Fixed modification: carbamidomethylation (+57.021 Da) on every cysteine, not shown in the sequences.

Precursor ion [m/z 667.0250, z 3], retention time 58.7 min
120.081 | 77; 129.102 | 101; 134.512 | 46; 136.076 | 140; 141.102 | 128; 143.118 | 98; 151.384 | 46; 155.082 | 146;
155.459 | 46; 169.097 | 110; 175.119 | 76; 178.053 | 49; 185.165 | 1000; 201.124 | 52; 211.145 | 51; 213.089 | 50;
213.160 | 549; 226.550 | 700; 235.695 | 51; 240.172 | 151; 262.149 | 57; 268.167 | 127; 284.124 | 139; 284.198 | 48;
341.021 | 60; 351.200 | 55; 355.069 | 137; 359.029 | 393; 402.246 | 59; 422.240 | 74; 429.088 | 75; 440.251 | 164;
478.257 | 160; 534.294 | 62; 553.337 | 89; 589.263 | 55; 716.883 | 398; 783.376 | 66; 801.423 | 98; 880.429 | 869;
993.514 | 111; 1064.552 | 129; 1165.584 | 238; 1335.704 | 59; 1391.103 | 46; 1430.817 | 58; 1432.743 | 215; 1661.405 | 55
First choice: LVADPAPGITALPHEDNLR
Conf.: 0.99
Formula: C88H143N25O28 | Calculated mass: 1998.0534 Da | Error: -0.1 ppm | Explained intensity: 56% | Bonds covered: 10 of 18 | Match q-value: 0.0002 | From protein: E2 ubiquitin-conjugating enzyme (FOMPIDRAFT_83057, S8F624) | Protein positions: 15-33 | Precursor neutral mass: 1998.053 Da
Ion assignments:
int. PA-CO	141.102
int. PG	155.082
int. PA	169.097
y1+	175.119
a2+	185.165
int. LP	211.145
int. DP	213.089
b2+	213.160
int. PGI	268.167
int. ADP	284.124
b3+	284.198
y3+	402.246
int. PGITA	440.251
int. PGITAL	553.337
y13++	716.883
y6+	783.376
y7+	880.429
y8+	993.514
y9+	1064.552
y12+	1335.704

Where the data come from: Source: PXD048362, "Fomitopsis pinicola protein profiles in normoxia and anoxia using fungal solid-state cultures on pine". This one is from Fomitopsis pinicola. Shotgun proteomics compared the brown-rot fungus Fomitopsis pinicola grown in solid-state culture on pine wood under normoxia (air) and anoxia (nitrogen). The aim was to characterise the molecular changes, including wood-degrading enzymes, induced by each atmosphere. The peptides come from proteins digested with trypsin. The instrument in this experiment was Orbitrap Exploris 480.